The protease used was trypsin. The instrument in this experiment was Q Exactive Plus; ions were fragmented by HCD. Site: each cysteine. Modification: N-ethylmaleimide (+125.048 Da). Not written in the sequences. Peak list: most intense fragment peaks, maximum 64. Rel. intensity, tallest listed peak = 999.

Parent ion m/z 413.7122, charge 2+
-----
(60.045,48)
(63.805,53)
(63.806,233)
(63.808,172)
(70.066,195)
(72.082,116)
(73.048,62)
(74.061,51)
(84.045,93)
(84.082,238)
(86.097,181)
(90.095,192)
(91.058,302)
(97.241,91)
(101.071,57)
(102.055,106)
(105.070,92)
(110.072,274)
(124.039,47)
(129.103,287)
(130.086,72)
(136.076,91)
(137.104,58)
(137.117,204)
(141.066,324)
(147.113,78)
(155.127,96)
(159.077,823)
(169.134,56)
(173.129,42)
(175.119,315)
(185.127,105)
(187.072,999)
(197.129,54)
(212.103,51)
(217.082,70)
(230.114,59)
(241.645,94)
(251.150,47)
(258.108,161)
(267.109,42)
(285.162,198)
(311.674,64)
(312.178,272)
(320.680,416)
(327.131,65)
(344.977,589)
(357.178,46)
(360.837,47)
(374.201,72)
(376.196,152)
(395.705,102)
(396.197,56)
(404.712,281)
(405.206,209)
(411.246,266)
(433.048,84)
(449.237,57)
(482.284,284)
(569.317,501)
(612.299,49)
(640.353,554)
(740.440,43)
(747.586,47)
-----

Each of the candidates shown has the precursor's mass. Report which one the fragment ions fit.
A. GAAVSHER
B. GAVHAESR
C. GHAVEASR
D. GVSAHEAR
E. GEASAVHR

Candidate E. Matched b and y ions by option: 1 for A, 1 for B, 1 for C, 1 for D and 11 for E.

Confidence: firm
Fragment matches: 60.05 imm. S, 72.08 imm. V, 84.05 imm. E-H2O, 102.06 imm. E, 110.07 imm. H, 159.08 a2, 175.12 y1, 187.07 b2, 230.11 a3, 241.65 y4++, 258.11 b3, 285.16 y5++, 311.67 y6-H2O++, 312.18 y2, 320.68 y6++, 327.13 b4-H2O, 376.20 y7-H2O++, 411.25 y3, 482.28 y4, 569.32 y5, 640.35 y6